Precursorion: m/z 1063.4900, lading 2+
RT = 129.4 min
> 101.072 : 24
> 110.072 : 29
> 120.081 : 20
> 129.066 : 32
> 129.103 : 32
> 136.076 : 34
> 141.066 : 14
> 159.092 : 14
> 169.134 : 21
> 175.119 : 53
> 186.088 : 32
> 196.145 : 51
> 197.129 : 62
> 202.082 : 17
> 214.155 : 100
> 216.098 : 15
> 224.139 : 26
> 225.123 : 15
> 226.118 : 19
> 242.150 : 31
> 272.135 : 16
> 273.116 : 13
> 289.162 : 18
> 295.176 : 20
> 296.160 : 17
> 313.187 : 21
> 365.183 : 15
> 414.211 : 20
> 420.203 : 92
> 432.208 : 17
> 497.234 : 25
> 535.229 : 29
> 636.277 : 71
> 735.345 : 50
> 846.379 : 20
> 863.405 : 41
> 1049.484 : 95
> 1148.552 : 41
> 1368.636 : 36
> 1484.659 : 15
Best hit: QIANSQDGYVWQVTDMNR via the M+1 peak (0.65); alternatively QIAN[Deamidated]SQDGYVWQVTDMNR (0.20); alternatively QIANSQ[Deamidated]DGYVWQVTDMNR (0.05)
Protein: RNA-binding protein RO60 (RO60, P10155); Residues: 15-32; Protein's organism: Homo sapiens
Assignments (first sequence):
ion	m/z
a1	101.072
imm. Y	136.076
imm. W	159.092
y1	175.119
internal-AN	186.088
internal-NS	202.082
a2	214.155
internal-SQ	216.098
b2-H2O	224.139
b2-NH3	225.123
b2	242.150
y2-NH3	272.135
y2	289.162
b3-H2O	295.176
b3-NH3	296.160
b3	313.187
internal-VWQ	414.211
y3	420.203
b5-NH3	497.234
y4	535.229
y5	636.277
y6	735.345
y7-NH3	846.379
y7	863.405
y8	1049.484
y9	1148.552
y11	1368.636

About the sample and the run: The sample derives from Homo sapiens. Sample details: strain: ZR-75-1; material: cultured breast cancer cells; health: breast carcinoma cell line; method: label-free LC-MS/MS, Q Exactive. Peptides were produced with trypsin as the protease. Spectra were acquired by HCD fragmentation.